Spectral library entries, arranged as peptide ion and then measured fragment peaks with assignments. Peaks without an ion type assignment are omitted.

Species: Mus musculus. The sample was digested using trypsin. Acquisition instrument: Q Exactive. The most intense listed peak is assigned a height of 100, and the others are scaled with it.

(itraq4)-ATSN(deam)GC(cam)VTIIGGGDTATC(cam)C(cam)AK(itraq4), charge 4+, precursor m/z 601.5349
m=133.043;h=27 immonium C(cam)
m=145.108;h=34 whole tag
m=216.145;h=15 b1
m=262.085;h=10 internal-TC(cam)
m=287.099;h=23 internal-GGGD
m=291.215;h=81 y1
m=317.194;h=12 b2
m=341.660;h=13 y4(2+)
m=362.252;h=70 y2
m=404.227;h=15 b3
m=418.698;h=10 y6-H2O(2+)
m=501.246;h=11 b4-H2O
m=519.253;h=50 b4
m=522.283;h=87 y3
m=558.263;h=11 b5-H2O
m=576.274;h=47 b5
m=682.314;h=76 y4
m=708.311;h=20 a6
m=736.306;h=100 b6
m=783.362;h=82 y5
m=835.375;h=37 b7
m=854.399;h=35 y6
m=918.412;h=92 b8-H2O
m=936.423;h=36 b8
m=955.442;h=15 y7
m=1031.497;h=14 b9-H2O
m=1049.508;h=15 b9
m=1241.539;h=14 y11
Confidence in the match: near certain, 99%

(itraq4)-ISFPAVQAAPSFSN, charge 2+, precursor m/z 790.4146
m=101.071;h=8 immonium Q
m=120.081;h=44 immonium F
m=133.061;h=16 y1
m=145.108;h=32 whole tag
m=157.097;h=14 internal-PS-CO
m=167.081;h=26 internal-PS-H2O
m=169.097;h=13 internal-PA
m=185.092;h=36 internal-PS
m=203.066;h=15 y2-NH3
m=207.113;h=18 internal-SF-CO
m=220.093;h=24 y2
m=228.134;h=9 internal-VQ
m=235.108;h=20 internal-SF
m=258.193;h=16 b1
m=268.165;h=8 internal-PAV
m=314.150;h=26 internal-SFP-H2O
m=332.159;h=14 internal-SFP
m=345.225;h=25 b2
m=367.161;h=13 y3
m=396.223;h=10 internal-PAVQ
m=419.192;h=16 internal-PSFS
m=464.299;h=36 a3
m=467.262;h=11 internal-PAVQA
m=474.284;h=26 b3-H2O
m=492.294;h=81 b3
m=534.219;h=10 y5-NH3
m=551.246;h=34 y5
m=589.347;h=8 b4
m=632.388;h=8 a5
m=660.384;h=100 b5
m=731.458;h=15 a6
m=759.453;h=42 b6
m=887.510;h=24 b7
m=958.547;h=12 b8
Confidence in the match: near certain, 99%